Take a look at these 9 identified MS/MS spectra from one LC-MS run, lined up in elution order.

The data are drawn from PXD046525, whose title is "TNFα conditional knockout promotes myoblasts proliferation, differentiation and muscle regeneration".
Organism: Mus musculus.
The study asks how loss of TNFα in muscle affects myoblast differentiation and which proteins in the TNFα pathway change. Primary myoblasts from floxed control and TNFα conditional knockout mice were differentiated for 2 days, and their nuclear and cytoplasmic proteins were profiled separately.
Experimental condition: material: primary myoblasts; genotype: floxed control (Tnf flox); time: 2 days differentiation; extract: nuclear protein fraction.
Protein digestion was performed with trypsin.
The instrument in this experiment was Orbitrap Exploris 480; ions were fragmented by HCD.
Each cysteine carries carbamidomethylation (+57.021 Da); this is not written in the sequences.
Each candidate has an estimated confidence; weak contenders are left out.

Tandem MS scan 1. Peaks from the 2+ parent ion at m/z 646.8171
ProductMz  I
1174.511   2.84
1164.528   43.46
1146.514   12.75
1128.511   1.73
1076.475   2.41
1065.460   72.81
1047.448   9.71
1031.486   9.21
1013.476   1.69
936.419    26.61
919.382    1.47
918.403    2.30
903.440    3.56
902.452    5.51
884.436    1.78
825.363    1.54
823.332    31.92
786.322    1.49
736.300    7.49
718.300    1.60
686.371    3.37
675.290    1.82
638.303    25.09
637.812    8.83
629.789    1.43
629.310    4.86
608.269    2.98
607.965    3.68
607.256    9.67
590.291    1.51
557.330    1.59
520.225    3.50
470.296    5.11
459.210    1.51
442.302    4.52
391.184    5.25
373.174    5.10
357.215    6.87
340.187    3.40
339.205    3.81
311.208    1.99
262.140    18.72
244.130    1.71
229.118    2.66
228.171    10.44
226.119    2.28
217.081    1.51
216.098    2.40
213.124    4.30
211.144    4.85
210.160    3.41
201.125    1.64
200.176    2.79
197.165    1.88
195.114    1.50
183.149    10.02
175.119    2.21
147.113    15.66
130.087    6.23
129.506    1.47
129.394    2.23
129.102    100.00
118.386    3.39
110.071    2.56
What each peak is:
mz,ion
129.102,y1-H2O
1065.460,y9
1164.528,y10
823.332,y7
936.419,y8
638.303,parent-NH3++
262.140,y2
147.113,y1
1146.514,b10
228.171,b2
1047.448,y9-H2O
607.256,y5
1031.486,b9
637.812,parent-H2O++
736.300,y6
357.215,b3
130.087,y1-NH3
902.452,b8
391.184,y3
470.296,b4
373.174,y3-H2O
211.144,b2-NH3
442.302,a4
339.205,b3-H2O
520.225,y4
210.160,b2-H2O
340.187,b3-NH3
686.371,b6
200.176,a2
229.118,internal VE
918.403,y8-H2O
884.436,b8-H2O
1128.511,b10-H2O
244.130,y2-H2O
1013.476,b9-H2O
201.125,internal LS
557.330,b5
217.081,internal SE
459.210,internal ELSE
919.382,y8-NH3
Candidates:
#1 KVELSESEEDK - 99%

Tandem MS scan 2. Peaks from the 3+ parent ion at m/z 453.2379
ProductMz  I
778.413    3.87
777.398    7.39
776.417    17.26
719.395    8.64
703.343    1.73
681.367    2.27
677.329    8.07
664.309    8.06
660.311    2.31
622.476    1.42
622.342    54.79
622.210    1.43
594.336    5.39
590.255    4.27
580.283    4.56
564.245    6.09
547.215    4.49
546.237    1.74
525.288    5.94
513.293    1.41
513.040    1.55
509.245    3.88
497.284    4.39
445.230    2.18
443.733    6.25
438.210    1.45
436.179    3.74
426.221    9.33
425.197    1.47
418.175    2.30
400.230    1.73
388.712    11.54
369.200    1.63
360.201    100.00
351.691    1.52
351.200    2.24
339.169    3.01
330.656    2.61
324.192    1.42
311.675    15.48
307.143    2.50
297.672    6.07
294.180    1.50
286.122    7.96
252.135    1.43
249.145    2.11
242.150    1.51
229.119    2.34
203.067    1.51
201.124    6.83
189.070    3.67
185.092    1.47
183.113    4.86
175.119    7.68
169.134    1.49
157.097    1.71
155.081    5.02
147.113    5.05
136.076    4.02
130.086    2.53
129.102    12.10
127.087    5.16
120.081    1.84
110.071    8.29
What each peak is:
mz,ion
110.071,imm. H
677.329,b8
175.119,y1
297.672,y6++
594.336,y6
580.283,b7
497.284,y5
509.245,b6
778.413,y8
339.169,b8++
681.367,y7
249.145,y5++
400.230,y4
438.210,b5
Candidates:
#1 HSAAAAAPSPPPAGR - 90%
Probably mixed in: MGPPVGGHR (2+), giving b2 189.070, b3 286.122, y3 369.200, y4 426.221, y5 525.288, y6 622.342, y7 719.395, y8 776.417

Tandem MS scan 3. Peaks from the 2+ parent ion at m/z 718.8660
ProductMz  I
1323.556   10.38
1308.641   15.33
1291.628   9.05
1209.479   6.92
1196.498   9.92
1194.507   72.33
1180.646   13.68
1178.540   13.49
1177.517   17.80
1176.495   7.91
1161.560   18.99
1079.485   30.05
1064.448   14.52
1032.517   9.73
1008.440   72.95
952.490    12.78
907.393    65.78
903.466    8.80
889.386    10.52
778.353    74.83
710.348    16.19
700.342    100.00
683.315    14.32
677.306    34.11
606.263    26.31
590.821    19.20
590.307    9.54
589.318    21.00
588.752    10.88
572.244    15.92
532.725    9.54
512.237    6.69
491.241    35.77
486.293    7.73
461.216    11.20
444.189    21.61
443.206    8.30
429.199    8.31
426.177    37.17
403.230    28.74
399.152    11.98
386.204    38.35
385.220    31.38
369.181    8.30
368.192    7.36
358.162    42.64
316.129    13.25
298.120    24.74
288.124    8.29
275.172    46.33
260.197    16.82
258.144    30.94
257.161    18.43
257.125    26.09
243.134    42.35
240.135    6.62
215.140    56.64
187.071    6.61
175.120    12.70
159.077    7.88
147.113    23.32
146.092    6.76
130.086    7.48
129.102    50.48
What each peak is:
mz,ion
129.102,y1-H2O
147.113,y1
1161.560,y9
1177.517,b9
260.197,y2
710.348,parent-NH3++
1308.641,y10
1064.448,b8
1032.517,y8
532.725,b8++
903.466,y7
130.086,y1-NH3
Candidates:
#1 KFEECQQNIIK - 90%

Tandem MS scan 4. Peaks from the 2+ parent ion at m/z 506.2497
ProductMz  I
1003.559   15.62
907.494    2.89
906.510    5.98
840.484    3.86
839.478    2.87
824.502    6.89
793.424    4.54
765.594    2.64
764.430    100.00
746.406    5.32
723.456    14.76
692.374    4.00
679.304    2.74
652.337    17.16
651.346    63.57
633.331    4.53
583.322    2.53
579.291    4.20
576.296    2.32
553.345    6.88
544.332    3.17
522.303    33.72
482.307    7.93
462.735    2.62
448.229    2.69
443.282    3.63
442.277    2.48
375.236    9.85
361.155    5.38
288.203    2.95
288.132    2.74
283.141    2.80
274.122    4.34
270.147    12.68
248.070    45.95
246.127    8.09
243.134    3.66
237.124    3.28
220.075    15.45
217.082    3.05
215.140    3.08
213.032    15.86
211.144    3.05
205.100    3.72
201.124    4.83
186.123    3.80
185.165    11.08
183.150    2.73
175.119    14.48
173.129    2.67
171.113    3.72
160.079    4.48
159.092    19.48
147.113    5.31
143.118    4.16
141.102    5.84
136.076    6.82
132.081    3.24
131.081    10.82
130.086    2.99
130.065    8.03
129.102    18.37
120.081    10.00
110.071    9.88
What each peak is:
mz,ion
764.430,y6
651.346,y5
248.070,b2
522.303,y4
220.075,a2
175.119,y1
120.081,imm. F
375.236,y3
246.127,internal CL-CO
361.155,b3
201.124,internal SL
633.331,y5-H2O
274.122,internal CL
243.134,internal LE
215.140,internal LE-CO
288.203,y2
173.129,internal SL-CO
462.735,y7++
Candidates:
#1 SCLEFSLR - 99%

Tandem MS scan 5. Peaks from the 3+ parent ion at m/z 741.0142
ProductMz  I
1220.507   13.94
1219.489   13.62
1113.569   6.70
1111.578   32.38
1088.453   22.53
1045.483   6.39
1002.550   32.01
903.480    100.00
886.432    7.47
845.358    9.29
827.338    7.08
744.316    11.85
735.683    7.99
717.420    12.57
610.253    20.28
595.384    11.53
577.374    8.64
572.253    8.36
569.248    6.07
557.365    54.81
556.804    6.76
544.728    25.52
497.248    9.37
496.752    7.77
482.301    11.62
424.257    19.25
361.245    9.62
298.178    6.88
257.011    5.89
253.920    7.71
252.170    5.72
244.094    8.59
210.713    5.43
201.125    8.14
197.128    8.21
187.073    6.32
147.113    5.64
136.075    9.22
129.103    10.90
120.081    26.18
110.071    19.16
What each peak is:
mz,ion
903.480,y8
1002.550,y9
120.081,imm. F
544.728,b9++
1088.453,b9
610.253,b10++
110.071,imm. H
1219.489,b10
717.420,y6
744.316,b6
129.103,y1-H2O
845.358,b7
244.094,internal EN
187.073,internal DA
147.113,y1
Candidates:
#1 LCHDAFTENMVGESQLLEK - 90%

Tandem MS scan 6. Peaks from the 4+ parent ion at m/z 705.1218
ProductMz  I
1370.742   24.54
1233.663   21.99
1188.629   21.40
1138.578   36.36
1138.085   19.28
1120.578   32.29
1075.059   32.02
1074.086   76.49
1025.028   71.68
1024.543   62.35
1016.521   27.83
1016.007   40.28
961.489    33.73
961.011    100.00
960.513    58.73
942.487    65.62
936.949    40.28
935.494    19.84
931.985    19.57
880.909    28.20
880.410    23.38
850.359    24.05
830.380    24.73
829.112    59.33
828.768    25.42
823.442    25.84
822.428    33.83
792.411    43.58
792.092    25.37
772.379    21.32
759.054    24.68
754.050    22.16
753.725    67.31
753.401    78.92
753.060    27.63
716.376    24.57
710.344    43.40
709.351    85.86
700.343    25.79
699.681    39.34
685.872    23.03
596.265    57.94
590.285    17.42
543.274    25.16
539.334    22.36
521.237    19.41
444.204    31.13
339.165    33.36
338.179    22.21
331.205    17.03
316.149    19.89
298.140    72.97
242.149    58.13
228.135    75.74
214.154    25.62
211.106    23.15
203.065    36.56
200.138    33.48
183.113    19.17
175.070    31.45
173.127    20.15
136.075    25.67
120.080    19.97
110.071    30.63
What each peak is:
mz,ion
961.011,y16++ M+1
709.351,y5
1074.086,y18++
298.140,b3-H2O
1024.543,y17++
960.513,y16++
596.265,y4
1016.007,y17-NH3++
203.065,b2
1138.578,y19++ M+1
822.428,y6
1120.578,y9
175.070,a2
444.204,b4
110.071,imm. H
136.075,imm. Y
792.092,y20+++
543.274,b5
716.376,y18+++
1370.742,y11
685.872,y11++
338.179,y2
1233.663,y10
316.149,b3
931.985,y15++
1138.085,y19++
Candidates:
#1 DSLQVQVQGNQIHHLGQLLLEEYR - 99%

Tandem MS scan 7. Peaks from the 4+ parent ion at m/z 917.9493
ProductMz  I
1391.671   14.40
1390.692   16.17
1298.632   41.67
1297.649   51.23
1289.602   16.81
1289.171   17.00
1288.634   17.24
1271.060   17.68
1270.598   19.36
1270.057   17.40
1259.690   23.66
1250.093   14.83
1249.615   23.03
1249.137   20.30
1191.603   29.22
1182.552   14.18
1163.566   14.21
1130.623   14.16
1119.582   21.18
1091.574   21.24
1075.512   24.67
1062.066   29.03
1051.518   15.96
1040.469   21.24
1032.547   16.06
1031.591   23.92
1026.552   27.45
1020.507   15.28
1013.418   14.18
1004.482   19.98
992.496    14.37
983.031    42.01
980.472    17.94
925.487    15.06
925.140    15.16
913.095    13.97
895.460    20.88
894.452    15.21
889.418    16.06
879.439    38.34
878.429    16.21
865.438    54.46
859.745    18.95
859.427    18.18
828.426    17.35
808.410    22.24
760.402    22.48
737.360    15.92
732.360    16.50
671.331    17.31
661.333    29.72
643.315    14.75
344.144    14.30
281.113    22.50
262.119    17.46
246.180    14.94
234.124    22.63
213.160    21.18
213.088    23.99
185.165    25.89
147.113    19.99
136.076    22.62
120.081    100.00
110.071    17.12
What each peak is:
mz,ion
120.081,imm. F
865.438,y24+++
1297.649,y24++
983.031,y17++
661.333,b6
1191.603,y22++
1062.066,y19++
1026.552,y18++
185.165,internal LV-CO
1075.512,b10
213.088,internal PD
234.124,a2
760.402,b7
1091.574,y9
213.160,internal LV
1119.582,y20++
1249.137,y23++
147.113,y1
1004.482,b9
262.119,b2
828.426,y14++
1288.634,y24-H2O++
110.071,imm. H
1289.602,b25++
1390.692,y26++
925.487,y16-H2O++
246.180,y2
643.315,b6-H2O
Candidates:
#1 NFTQGLVEDAPDGSDASPLVHQAEVAQQEFLEVK - 90%

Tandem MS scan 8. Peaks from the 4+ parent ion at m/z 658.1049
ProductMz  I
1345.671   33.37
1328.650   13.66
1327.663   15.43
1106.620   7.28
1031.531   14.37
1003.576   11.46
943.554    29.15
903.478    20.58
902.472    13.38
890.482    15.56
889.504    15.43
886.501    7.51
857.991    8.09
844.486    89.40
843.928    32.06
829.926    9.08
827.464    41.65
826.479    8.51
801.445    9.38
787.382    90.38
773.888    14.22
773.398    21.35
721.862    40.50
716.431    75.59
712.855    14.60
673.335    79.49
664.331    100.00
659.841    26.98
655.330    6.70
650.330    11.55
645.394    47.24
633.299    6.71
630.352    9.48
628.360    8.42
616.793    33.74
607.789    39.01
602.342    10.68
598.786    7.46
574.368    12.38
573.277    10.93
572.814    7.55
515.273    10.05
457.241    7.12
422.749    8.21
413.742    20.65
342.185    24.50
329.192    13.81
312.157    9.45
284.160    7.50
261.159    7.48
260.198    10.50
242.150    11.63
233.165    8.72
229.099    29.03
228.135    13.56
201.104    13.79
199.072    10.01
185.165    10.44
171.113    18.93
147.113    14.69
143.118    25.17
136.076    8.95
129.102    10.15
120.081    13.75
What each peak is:
mz,ion
664.331,b13-H2O++
787.382,b15++
844.486,y8
673.335,b13++
716.431,y7
645.394,y6
827.464,y8-NH3
721.862,b14++
607.789,b12-H2O++
616.793,b12++
1345.671,b13
843.928,b16++
943.554,y9
229.099,internal PM
143.118,a2
342.185,internal IPM
413.742,y8-H2O++
171.113,b2
1327.663,b13-H2O
147.113,y1
712.855,b14-H2O++
201.104,internal PM-CO
228.135,internal VQ
242.150,b3
573.277,b11++
260.198,y2
129.102,y1-H2O
826.479,y8-H2O
628.360,y6-NH3
422.749,y8++
Candidates:
#1 AVAWLHDHAGSSIPMLVQAANSLLK - 99%

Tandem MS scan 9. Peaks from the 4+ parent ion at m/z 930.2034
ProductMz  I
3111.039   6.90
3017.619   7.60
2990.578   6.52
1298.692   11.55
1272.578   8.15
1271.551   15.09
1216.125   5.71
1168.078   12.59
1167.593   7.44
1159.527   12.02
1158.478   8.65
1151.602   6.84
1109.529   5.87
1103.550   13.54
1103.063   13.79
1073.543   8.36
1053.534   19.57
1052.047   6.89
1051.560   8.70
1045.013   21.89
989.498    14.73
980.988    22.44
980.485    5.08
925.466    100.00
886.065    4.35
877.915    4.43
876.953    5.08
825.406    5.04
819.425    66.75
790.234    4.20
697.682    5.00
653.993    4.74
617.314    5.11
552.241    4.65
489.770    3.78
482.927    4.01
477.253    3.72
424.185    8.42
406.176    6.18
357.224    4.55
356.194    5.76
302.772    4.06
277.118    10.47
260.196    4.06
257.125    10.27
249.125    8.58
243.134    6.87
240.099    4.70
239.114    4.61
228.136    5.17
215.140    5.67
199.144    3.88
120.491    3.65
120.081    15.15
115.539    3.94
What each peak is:
mz,ion
925.466,y17++
819.425,y15++
980.988,y18-NH3++
1045.013,y19-NH3++
1053.534,y19++
120.081,imm. F
1271.551,b10
989.498,y18++
1103.063,y20++
1298.692,y12
277.118,b2
257.125,internal QQ
1158.478,b9
249.125,a2
424.185,b3
1073.543,y10
1167.593,y21++
243.134,internal EL
406.176,b3-H2O
356.194,internal VQQ
215.140,internal EL-CO
228.136,internal VQ
617.314,y17+++
876.953,y16++
980.485,y18-H2O++
552.241,internal PDPNQ
Candidates:
#1 EFFVDDFEELLEVQQPDPNQPKPEGAQMLATR - 90%